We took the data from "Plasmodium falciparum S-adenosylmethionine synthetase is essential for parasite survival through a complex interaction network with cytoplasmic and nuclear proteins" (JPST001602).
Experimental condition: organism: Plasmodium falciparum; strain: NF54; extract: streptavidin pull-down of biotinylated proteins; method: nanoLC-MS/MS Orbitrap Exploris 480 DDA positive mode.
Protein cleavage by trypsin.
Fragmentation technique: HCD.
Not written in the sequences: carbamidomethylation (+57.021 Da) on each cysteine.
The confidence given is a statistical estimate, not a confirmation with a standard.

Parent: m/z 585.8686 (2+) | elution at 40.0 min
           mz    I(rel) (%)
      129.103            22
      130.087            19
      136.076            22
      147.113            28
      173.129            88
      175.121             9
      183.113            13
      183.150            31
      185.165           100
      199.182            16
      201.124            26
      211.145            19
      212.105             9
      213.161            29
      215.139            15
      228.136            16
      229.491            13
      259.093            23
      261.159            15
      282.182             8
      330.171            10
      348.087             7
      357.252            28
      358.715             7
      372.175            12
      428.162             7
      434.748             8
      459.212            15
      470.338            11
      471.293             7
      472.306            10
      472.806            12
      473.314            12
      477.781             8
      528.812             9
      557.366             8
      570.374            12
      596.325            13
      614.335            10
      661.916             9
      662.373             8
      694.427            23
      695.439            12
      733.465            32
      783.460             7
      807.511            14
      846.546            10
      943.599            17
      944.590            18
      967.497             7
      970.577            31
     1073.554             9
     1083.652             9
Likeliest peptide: LNPLFIVINK
Reliability: secure
Mods: none | Mass error: +4.6 ppm | Explained intensity: 21% | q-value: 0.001
Assigned peaks:
733.47  y6
147.11  y1
129.10  y1-18
130.09  y1-17
943.60  y8
228.14  b2
261.16  y2
472.81  y8^2+ iso1
473.31  y4
846.55  y7
472.31  y8^2+
358.72  y6-17^2+
Probably mixed in: IVSIEEIYLHSLPIK (3+), giving b2 213.16, y3 357.25, y4 470.34, y5 557.37, y6 694.43, y7 807.51, y8 970.58